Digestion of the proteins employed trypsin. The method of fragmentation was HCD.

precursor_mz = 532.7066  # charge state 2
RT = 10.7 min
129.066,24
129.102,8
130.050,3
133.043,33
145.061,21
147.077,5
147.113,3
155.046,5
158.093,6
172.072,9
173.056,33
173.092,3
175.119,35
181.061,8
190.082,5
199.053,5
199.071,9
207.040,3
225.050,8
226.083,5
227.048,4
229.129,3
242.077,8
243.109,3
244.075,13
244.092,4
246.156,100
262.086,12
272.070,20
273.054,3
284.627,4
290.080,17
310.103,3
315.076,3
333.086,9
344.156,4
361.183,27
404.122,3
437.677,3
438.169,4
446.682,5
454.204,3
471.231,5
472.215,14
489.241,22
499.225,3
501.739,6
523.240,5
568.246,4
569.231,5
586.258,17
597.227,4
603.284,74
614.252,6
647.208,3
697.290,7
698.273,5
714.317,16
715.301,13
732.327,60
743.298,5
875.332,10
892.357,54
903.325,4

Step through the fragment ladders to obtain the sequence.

Neutral precursor mass: 1063.399 Da, from m/z 532.7066 at charge 2+.

Starting from water plus a proton (19.018), the y series reads from the C-terminus:
y1 175.119: +156.101 = R
y2 246.156: +71.037 = A
y3 361.183: +115.027 = D
y4 489.241: +128.058 = Q
y5 603.284: +114.043 = N
y6 732.327: +129.043 = E
y7 892.357: +160.030 = C(+57.02)
Delta mass, final y ion to intact peptide (MH+): 172.05 = a gap that may be D + G (this step gives no order)

Starting from a proton (1.007), the b series reads from the N-terminus:
b 173.056: +172.049 = a gap that may be D + G (this step gives no order)
b 333.086: +160.030 = C(+57.02)

Sequence with mass gaps: <gap 172.049>C(cam)ENQDAR.

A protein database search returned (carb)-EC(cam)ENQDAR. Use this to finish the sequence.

(carb)-E accounts for the 172.049 gap (calc. 172.048).
Whole peptide: calculated 1063.399 Da, measured 1063.399.

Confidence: 99%
Explained peaks: {"imm(C(cam))": 133.043, "a1": 145.061, "y1-NH3": 158.093, "b1": 173.056, "y1": 175.119, "int EN-H2O": 226.083, "y2-NH3": 229.129, "int NQ": 243.109, "int EN": 244.092, "y2": 246.156, "int C(cam)E-CO": 262.086, "int C(cam)E-H2O": 272.070, "int C(cam)E": 290.080, "b2-H2O": 315.076, "b2": 333.086, "y3-NH3": 344.156, "y3": 361.183, "int C(cam)EN": 404.122, "y7-H2O(2+)": 437.677, "y7-NH3(2+)": 438.169, "y7(2+)": 446.682, "y4-H2O": 471.231, "y4-NH3": 472.215, "y4": 489.241, "y5-NH3": 586.258, "y5": 603.284, "y6-H2O": 714.317, "y6-NH3": 715.301, "y6": 732.327, "y7-NH3": 875.332, "y7": 892.357}